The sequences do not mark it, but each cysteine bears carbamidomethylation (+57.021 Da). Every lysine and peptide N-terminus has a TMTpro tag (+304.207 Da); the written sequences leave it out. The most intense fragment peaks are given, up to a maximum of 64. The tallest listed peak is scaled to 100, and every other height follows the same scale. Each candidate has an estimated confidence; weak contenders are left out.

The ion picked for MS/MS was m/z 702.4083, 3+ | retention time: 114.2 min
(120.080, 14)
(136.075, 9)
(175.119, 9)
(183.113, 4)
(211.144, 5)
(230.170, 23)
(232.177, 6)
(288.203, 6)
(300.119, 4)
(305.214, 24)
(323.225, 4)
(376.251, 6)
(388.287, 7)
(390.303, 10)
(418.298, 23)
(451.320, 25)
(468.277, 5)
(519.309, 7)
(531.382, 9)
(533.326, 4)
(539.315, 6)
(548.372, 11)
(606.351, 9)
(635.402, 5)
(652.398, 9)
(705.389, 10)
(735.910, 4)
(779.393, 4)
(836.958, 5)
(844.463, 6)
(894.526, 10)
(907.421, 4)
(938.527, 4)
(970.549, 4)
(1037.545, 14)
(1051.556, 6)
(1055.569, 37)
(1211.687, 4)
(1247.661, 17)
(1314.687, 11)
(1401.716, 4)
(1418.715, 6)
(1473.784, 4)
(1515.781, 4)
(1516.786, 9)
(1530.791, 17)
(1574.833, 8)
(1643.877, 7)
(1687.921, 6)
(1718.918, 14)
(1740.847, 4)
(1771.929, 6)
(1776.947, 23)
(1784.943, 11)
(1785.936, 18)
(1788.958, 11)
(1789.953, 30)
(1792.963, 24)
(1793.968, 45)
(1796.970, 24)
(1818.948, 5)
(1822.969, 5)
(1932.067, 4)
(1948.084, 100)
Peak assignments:
y1 +K	451.320
y2 +P	548.372
y3 +S	635.402
y6 +ALE[Cation:Na]	970.549
y8 +QL	1211.687
y8 2+	606.351
y10 +FD	1473.784
y11 +T	1574.833
y12 +L	1687.921
y12 2+	844.463
b1 +I	418.298
b2 +L	531.382
b5 +TFD	894.526
a1	390.303
imm F	120.080
cleaved tag	305.214
Ranking:
* ILTFDQLALESPK plus a sodium ion in place of a proton (+21.982 Da), site not determined - 90%
Protein match: Large ribosomal subunit protein eL18 (Rpl18, P35980); Neutral mass: 2104.203 Da

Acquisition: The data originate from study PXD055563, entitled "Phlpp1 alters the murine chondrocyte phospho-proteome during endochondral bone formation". The biological source of the sample is Mus musculus. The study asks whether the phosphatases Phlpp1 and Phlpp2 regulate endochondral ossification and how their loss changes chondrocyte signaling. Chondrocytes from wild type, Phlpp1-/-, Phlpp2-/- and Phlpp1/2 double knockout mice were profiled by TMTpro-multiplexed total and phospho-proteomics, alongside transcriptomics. Conditions of this sample: material: chondrocytes; extract: total protein (unenriched); fraction: 04. enzyme=trypsin. MS instrument: Orbitrap Fusion Lumos.